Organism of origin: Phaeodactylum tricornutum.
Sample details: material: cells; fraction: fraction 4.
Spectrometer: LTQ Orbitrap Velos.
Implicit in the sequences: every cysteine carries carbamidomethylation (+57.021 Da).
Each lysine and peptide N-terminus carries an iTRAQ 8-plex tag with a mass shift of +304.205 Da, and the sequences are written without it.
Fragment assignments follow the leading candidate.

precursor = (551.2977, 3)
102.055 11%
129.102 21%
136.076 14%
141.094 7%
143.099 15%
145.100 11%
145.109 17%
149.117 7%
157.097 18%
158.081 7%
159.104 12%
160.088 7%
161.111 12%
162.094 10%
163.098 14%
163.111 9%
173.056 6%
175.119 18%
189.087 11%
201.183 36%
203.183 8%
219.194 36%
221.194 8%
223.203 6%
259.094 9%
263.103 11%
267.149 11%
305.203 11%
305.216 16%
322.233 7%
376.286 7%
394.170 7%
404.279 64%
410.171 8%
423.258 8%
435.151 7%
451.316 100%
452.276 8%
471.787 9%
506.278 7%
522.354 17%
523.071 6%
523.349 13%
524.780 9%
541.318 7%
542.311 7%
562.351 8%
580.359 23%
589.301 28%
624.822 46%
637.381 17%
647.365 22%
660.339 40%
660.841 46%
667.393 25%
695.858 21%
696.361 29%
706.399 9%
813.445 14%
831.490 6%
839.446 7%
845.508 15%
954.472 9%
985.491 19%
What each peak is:
- 102.06: Imm-E
- 305.22: whole tag
- 376.29: a1
- 404.28: b1
- 410.17: int. FFD
- 435.15: int. FDGD
- 451.32: y1
- 523.35: a2
- 562.35: y2-H2O
- 580.36: y2
- 667.39: y3
- 813.45: b4
- 839.45: y5
- 954.47: y6
- 985.49: b6
Best hit: VFFDGDSEK, 99%
Error: -0.1 ppm
Backbone bonds with an ion: 6 of 8